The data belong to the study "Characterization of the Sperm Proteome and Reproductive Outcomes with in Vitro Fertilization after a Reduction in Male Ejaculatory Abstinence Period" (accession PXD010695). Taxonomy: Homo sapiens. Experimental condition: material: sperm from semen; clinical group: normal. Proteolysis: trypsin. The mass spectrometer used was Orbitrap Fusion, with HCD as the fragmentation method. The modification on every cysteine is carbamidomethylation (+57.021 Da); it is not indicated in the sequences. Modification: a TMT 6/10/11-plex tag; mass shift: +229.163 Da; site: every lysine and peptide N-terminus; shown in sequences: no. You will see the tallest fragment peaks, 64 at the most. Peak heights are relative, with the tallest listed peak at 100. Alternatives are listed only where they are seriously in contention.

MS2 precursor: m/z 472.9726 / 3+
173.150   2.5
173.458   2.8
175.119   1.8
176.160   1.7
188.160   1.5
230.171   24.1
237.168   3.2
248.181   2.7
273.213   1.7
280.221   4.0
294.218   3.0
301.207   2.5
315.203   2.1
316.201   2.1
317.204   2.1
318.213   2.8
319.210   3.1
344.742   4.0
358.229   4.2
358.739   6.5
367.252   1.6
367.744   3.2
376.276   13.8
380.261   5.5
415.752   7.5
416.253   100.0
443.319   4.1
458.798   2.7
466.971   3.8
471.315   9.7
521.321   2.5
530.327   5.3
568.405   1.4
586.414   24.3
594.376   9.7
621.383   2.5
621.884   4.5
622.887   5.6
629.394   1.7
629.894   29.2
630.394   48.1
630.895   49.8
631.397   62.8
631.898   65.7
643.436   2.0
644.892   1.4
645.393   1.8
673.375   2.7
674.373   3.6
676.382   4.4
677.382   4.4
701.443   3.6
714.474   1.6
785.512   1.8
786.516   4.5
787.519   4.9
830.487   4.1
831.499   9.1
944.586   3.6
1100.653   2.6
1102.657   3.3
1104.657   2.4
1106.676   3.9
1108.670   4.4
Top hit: KQAASPK
Confidence in the match: 0.55
Peak identities: 230.17 [intact tag], 237.17 [y2²⁺], 294.22 [b1²⁺], 316.20 [y4²⁺], 376.28 [y1], 415.75 [y6²⁺], 466.97 [precursor-H2O³⁺], 521.32 [b6²⁺], 631.40 [y4], 786.52 [b3], 830.49 [y6], 944.59 [b5]